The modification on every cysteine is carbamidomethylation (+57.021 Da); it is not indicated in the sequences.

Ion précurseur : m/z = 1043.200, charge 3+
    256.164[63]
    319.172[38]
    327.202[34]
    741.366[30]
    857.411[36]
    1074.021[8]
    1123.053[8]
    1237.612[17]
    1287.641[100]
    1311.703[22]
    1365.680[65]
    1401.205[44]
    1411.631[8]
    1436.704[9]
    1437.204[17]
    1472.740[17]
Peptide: ALAAAGVTEVVINHAWLGQQIEDHLGDGSR
Confidence: 90%
Modifications: none | Matched intensity: 81% | Bond coverage: 8 of 29 | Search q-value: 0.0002 | Species: Pseudomonas putida | Residues the ladder does not order: A1-A3, G6-V7, T8-V10, V11-L17, G18-D23, H24-D27, G28-R30
Matched peaks:
256.164  b3+
319.172  y3+
327.202  b4+
741.366  y7+
1123.053  y20++
1287.641  y23++
1365.680  y25++
1401.205  y26++
1411.631  y13+
1436.704  y27++
1437.204  y27++ M+1

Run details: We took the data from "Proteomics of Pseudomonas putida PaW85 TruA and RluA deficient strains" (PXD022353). The sample material stems from Pseudomonas putida KT2440. The sample: strain: PaW85 (KT2440 isogenic); material: whole cells; genotype: wild type; medium: M9 glucose + casamino acids; time: mid-log phase. For digestion, trypsin was used. Spectra were acquired on LTQ Orbitrap XL.